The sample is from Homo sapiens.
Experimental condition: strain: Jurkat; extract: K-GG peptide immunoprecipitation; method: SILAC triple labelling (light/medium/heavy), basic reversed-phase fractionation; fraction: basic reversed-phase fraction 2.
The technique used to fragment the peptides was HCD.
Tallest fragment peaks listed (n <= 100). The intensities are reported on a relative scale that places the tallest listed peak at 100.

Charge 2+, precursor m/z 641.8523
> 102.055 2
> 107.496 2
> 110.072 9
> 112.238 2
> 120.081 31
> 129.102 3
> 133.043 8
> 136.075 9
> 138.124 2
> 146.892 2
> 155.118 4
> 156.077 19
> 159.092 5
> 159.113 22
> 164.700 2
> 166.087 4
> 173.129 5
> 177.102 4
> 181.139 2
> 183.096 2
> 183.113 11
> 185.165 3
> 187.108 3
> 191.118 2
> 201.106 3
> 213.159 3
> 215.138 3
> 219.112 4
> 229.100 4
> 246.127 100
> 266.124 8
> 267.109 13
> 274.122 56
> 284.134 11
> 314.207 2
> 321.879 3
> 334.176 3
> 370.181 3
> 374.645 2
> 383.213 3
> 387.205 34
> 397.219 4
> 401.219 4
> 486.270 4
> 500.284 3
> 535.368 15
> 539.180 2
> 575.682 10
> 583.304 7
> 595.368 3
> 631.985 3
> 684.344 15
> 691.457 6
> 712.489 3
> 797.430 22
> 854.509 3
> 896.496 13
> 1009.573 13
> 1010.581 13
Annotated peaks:
Imm-H 110.072
a1 133.043
y1 156.077
Imm-W 159.092
int. LV-28 185.165
int. LV 213.159
int. IT 215.138
a2 246.127
y2-18 266.124
y2-17 267.109
b2 274.122
y2 284.134
int. VIT 314.207
b3 387.205
y3 397.219
int. ITW 401.219
b4 486.270
int. VITW 500.284
y4 583.304
y5 684.344
y6 797.430
y7 896.496
y8 1009.573
y8 M+1 1010.581
Best candidate: C[Carbamidomethyl]ILVITWIQH (0.99)
Modifications: carbamidomethylation on C1; Formula: C60H95N15O14S; Error: -0.2 ppm; Measured neutral mass: 1281.690 Da